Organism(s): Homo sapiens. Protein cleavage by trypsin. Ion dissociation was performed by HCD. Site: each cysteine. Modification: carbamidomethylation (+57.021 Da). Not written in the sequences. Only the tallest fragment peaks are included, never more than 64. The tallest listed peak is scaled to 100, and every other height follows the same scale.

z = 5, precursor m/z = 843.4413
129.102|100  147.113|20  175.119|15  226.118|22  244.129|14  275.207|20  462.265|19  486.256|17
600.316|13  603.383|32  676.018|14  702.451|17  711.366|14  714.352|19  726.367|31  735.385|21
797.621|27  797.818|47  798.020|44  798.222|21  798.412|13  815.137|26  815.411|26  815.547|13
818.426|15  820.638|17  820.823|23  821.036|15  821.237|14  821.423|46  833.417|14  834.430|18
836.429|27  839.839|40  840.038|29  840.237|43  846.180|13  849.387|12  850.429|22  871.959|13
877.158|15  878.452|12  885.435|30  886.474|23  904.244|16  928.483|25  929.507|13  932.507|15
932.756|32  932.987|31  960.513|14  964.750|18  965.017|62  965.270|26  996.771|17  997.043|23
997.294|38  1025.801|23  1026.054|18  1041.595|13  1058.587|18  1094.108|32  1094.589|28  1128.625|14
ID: LDKENALDRAEQAEADKKAAEDRSKQLEDELVSLQKK selected as M+1 [leaning, 80%]; else LDKENALDRAEQAEADKKAAEDRSKQ[Deamidated]LEDELVSLQKK [doubtful, 5%]
From protein: Tropomyosin alpha-1 chain (TPM1, P09493)
Location: 13-49
Fragment annotation under the best match: y1-H2O at 129.102 | y1 at 147.113 | y2 at 275.207 | b4 at 486.256 | b5 at 600.316 | y5 at 603.383 | b18+++ at 676.018 | y6 at 702.451 | y21+++ at 815.137 | y7 at 815.547 | y36^5 at 820.638 | precursor-NH3^5 at 839.839 | precursor-NH3^5 isotope at 840.038 | precursor-NH3^5 2nd isotope at 840.237 | y23+++ at 877.158 | b16++ at 885.435 | b25+++ at 928.483 | y9-H2O at 1041.595 | y18++ at 1058.587 | y19++ at 1094.108